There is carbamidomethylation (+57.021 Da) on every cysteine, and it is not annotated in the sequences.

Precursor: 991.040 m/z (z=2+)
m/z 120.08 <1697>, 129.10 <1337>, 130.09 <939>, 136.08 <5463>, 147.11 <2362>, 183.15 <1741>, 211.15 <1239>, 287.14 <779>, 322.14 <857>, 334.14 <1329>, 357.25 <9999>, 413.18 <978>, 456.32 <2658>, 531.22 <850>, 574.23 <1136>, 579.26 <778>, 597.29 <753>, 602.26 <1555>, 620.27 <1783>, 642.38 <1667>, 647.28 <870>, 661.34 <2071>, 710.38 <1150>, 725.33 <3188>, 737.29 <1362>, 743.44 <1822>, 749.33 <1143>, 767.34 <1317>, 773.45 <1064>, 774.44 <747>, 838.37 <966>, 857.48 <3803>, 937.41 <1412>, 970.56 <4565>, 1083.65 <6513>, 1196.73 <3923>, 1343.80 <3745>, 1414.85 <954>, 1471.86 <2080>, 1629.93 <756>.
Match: STYGTGAFILLNTGEVPIK
Est. probability: 0.99
Mods: none
Chemical formula: C91H145N21O28
Monoisotopic mass: 1980.0568 Da
Intensity explained: 76%
Backbone bonds with an ion: 13 of 18
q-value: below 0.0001
Precursor neutral mass: 1980.065 Da
Order taken from the database: S1-Y3, G4-T5, G14-E15, P17-I18
Peaks accounted for: 147.11 -> y1; 357.25 -> y3; 456.32 -> y4; 642.38 -> y6; 743.44 -> y7; 857.48 -> y8; 970.56 -> y9; 1083.65 -> y10; 1196.73 -> y11; 1343.80 -> y12; 1414.85 -> y13; 1471.86 -> y14; 1629.93 -> y16; 129.10 -> y1-H2O; 130.09 -> y1-NH3; 334.14 -> b3-H2O; 620.27 -> b7-H2O; 767.34 -> b8-H2O; 183.15 -> PI-CO internal; 211.15 -> PI internal; 287.14 -> GTGA internal; 322.14 -> TYG internal; 120.08 -> immonium F; 136.08 -> immonium Y

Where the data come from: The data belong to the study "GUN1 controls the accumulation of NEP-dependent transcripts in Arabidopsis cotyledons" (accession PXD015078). Sample from Arabidopsis thaliana. Sample details: strain: Col-0; genotype: wild type; material: seedlings (cotyledons); treatment: none (no lincomycin); time: 6 days after sowing; extract: soluble protein fraction. Digestion protease: trypsin. Source instrument: Q Exactive.